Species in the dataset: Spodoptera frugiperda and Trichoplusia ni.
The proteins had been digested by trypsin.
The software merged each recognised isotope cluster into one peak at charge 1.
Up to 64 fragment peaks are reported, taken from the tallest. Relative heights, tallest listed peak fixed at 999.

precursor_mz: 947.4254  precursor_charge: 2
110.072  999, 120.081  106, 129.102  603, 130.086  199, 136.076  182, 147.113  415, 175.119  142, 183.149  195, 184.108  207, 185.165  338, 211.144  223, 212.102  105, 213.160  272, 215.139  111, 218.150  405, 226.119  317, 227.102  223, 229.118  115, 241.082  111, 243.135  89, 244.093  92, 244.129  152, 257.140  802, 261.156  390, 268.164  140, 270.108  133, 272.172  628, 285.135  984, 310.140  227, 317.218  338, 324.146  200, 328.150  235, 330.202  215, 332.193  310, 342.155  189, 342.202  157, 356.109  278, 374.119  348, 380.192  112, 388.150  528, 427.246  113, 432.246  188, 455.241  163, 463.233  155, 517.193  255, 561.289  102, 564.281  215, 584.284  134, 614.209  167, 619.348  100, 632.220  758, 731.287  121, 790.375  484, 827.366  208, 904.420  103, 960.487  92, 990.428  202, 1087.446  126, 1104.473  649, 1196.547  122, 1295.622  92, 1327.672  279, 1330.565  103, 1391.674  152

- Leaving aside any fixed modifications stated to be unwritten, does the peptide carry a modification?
  No reportable modification.

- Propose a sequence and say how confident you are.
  {"HFGLENEYNPETMANK": "99%"}

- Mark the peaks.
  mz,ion
110.072,immonium H
120.081,immonium F
129.102,y1-H2O
130.086,y1-NH3
136.076,immonium Y
147.113,y1
184.108,internal NP-CO
212.102,internal NP
215.139,internal LE-CO
227.102,internal PE
243.135,internal LE
244.093,internal EN
244.129,y2-NH3
257.140,a2
261.156,y2
285.135,b2
310.140,internal PET-H2O
324.146,b3-H2O
328.150,internal PET
332.193,y3
342.155,b3
427.246,a4
455.241,b4
463.233,y4
564.281,y5
584.284,b5
790.375,y7
827.366,b7
904.420,y8
990.428,b8
1087.446,b9-NH3
1104.473,b9
1330.565,b11